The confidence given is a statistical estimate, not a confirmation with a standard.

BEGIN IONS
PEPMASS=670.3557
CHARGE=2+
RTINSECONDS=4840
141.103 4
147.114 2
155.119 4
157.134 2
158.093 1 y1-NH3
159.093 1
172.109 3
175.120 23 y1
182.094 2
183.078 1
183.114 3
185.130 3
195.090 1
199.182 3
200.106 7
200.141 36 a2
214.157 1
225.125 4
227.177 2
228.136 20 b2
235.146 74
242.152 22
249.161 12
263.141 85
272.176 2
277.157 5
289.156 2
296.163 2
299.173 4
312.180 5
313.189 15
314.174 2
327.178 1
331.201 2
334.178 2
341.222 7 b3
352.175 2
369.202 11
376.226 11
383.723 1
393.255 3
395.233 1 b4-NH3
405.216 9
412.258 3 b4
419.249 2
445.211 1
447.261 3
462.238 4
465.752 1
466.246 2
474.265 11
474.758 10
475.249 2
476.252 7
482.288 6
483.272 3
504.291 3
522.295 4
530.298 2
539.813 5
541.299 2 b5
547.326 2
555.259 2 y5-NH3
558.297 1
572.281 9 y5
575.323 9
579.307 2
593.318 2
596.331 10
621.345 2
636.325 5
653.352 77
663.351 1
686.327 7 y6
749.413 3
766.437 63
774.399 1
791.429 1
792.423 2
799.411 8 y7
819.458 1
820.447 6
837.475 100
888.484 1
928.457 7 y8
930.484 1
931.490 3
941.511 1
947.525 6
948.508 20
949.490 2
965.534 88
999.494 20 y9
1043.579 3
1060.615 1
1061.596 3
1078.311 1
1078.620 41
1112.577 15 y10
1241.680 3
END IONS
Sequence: NIIAELNPNADR, secure, 99%
PTMs: none; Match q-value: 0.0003; From protein: Glutaminyl-peptide cyclotransferase (A0A8R2GA92); Protein positions: 109-120; Protein's organism: Bombyx mori; Observed mass: 1338.697 Da; Residues the ladder does not order: N1-I2, P8-D11

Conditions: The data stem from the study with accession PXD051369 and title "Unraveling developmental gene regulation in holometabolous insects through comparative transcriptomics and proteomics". The biological material was derived from Bombyx mori. Experimental condition: material: whole animal; time: egg, freshly laid (white); stage: egg. The digestion used trypsin. Recorded with HCD fragmentation (instrument: Orbitrap Exploris 480).